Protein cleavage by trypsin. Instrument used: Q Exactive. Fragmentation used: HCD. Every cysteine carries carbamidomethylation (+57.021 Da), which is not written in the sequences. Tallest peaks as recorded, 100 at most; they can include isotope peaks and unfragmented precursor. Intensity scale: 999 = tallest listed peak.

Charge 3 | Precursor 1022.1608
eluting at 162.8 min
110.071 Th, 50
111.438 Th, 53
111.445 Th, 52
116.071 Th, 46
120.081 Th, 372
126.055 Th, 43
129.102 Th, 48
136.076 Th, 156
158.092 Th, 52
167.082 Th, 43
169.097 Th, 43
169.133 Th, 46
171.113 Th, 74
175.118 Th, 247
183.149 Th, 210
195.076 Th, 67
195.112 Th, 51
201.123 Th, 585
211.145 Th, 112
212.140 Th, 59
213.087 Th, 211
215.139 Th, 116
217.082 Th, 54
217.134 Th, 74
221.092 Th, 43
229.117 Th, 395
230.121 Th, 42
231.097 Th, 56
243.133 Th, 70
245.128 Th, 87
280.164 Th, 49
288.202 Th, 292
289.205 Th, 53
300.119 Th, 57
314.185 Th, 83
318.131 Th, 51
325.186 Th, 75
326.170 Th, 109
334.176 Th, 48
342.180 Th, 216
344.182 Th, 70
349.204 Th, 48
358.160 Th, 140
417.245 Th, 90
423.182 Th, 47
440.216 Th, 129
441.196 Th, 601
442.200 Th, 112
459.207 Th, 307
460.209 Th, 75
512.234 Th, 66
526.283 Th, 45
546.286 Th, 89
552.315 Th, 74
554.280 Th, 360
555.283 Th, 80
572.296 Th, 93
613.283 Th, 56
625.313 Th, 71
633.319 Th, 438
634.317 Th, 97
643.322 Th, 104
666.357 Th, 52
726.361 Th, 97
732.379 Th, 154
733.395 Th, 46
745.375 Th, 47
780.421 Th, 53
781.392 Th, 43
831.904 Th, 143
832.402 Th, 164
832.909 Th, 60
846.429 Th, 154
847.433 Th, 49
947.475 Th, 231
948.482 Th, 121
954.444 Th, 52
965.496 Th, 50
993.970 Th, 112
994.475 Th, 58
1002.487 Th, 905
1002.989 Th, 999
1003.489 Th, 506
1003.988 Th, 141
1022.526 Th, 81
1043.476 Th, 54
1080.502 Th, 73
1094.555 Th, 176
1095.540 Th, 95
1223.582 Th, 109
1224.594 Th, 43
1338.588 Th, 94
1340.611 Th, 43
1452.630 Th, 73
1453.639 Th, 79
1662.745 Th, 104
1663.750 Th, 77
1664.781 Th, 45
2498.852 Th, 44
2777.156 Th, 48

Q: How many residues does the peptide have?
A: 27 residues long.

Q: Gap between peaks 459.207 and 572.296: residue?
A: The gap amounts to 113.089; the matching residue is leucine or isoleucine (L/I) at residue mass 113.084.

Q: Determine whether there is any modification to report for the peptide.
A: No modifications to list.

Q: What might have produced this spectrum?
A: DIETIATSETPPFPLNDEFTNVSEELR (confidence 99%)

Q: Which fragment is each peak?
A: {"1002.989": "y17++ isotope", "1002.487": "y17++", "441.196": "b4-H2O", "201.123": "a2", "1003.489": "y17++ 2nd isotope", "633.319": "y5", "229.117": "b2", "120.081": "F immonium", "554.280": "b5-H2O", "459.207": "b4", "288.202": "y2", "175.118": "y1", "947.475": "y8", "342.180": "int PPF", "213.087": "int ET-H2O", "183.149": "int PL-CO", "1094.555": "y9", "832.402": "y14++ isotope", "846.429": "y7", "732.379": "y6", "831.904": "y14++", "1003.988": "y17++ 3rd isotope", "358.160": "b3", "440.216": "int PLND", "948.482": "y8 isotope", "215.139": "int TI", "442.200": "b4-H2O isotope", "993.970": "y17-NH3++", "211.145": "int PL", "326.170": "int IET-H2O", "1223.582": "y10", "643.322": "b6", "634.317": "y5 isotope", "726.361": "b7-H2O", "572.296": "b5", "417.245": "y3", "546.286": "y4", "245.128": "int PF", "555.283": "b5-H2O isotope", "460.209": "b4 isotope", "325.186": "int PLN", "552.315": "int PPFPL", "217.134": "int PF-CO", "625.313": "b6-H2O", "243.133": "int IE", "344.182": "int IET", "832.909": "y14++ 2nd isotope", "994.475": "y17-NH3++ isotope", "300.119": "int TSE-H2O", "231.097": "int ET", "1043.476": "b10-H2O", "217.082": "int SE", "289.205": "y2 isotope", "158.092": "y1-NH3", "666.357": "int PPFPLN", "195.112": "int PP", "318.131": "int TSE", "847.433": "y7 isotope", "1224.594": "y10 isotope", "230.121": "b2 isotope"}

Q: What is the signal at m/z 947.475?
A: The peak at m/z 947.475 is assigned to y8, which represents the last 8 residues (TNVSEELR), charge 1+.